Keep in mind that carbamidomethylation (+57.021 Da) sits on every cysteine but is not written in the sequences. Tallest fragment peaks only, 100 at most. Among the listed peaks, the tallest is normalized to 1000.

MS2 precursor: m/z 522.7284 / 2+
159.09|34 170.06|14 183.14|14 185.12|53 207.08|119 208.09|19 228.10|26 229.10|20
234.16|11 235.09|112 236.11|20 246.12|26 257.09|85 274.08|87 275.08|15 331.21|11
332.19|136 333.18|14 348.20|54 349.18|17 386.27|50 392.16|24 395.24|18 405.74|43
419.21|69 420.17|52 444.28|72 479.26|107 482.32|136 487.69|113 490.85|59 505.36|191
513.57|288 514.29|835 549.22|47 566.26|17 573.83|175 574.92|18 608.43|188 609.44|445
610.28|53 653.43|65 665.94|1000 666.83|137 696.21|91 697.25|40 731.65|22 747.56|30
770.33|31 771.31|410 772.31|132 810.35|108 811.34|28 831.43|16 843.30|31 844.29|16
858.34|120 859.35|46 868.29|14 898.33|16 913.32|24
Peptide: WSYEM[Oxidation]FR[Label:13C(6)15N(4)]
ID confidence: 99%
Formula: C42[13C]6H63N7[15N]4O13S
Theoretical neutral mass: 1043.4410 Da
Mass error: +1.2 ppm
Explained intensity: 30%
Bonds covered: 6 of 6
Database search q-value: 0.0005
Observed mass: 1043.442 Da
Order taken from the database: none
Fragment annotation:
* 185.12 = y1
* 332.19 = y2
* 479.26 = y3
* 608.43 = y4
* 771.31 = y5
* 386.27 = y5 2+
* 858.34 = y6
* 274.08 = b2
* 257.09 = b2-NH3
* 419.21 = b3-H2O
* 549.22 = b4-NH3
* 843.30 = b6-NH3
* 246.12 = a2
* 513.57 = prec-H2O 2+
* 772.31 = y5 13C
* 844.29 = b6-NH3 13C
* 859.35 = y6 13C

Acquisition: Organism(s): Homo sapiens. Conditions of this sample: strain: 293T; material: cell lysate; extract: streptavidin affinity purification. Protein digestion was performed with trypsin. The mass spectrometer used for acquisition was LTQ Orbitrap Velos. Expect fragment mass errors of up to 0.5 m/z.